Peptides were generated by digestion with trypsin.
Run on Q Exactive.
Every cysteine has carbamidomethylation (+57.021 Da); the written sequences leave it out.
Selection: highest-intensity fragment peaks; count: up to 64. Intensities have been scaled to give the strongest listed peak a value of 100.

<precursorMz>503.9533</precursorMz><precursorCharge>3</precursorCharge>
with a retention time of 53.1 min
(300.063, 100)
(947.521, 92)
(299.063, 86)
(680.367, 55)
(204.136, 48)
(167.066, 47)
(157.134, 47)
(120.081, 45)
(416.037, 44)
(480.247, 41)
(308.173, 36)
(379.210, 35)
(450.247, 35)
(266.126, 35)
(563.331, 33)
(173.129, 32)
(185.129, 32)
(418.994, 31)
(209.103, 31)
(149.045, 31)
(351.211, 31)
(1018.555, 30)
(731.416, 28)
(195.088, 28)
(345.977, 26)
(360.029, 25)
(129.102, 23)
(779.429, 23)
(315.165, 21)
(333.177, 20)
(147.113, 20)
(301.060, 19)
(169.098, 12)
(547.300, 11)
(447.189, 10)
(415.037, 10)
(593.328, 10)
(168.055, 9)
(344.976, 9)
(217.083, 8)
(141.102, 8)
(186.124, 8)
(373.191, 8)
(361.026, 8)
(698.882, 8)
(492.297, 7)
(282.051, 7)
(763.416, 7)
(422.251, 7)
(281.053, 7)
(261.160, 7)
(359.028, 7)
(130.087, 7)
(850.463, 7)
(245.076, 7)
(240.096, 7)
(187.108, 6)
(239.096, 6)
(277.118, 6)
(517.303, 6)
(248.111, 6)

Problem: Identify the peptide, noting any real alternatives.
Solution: IAIGHAPAVSLFEGK
Probability correct: 99%
Other contenders: none

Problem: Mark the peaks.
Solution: 147.11 -> y(1) | 204.14 -> y(2) | 333.18 -> y(3) | 480.25 -> y(4) | 593.33 -> y(5) | 680.37 -> y(6) | 779.43 -> y(7) | 850.46 -> y(8) | 947.52 -> y(9) | 1018.56 -> y(10) | 698.88 -> y(14)++ | 185.13 -> b(2) | 492.30 -> b(5) | 563.33 -> b(6) | 731.42 -> b(8) | 129.10 -> y(1)-H2O | 130.09 -> y(1)-NH3 | 186.12 -> y(2)-H2O | 187.11 -> y(2)-NH3 | 315.17 -> y(3)-H2O | 157.13 -> a(2) | 266.13 -> int GHA | 308.17 -> int IGH | 379.21 -> int AIGH | 120.08 -> Imm-F

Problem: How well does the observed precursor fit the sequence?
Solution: Theoretical m/z 503.9523; mass error +2.0 ppm.

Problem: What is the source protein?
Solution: Thioredoxin reductase (trxB, Q57C14), residues 244 to 258.

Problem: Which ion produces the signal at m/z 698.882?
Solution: m/z 698.882 is y(14)++: the last 14 residues (AIGHAPAVSLFEGK), charge 2+.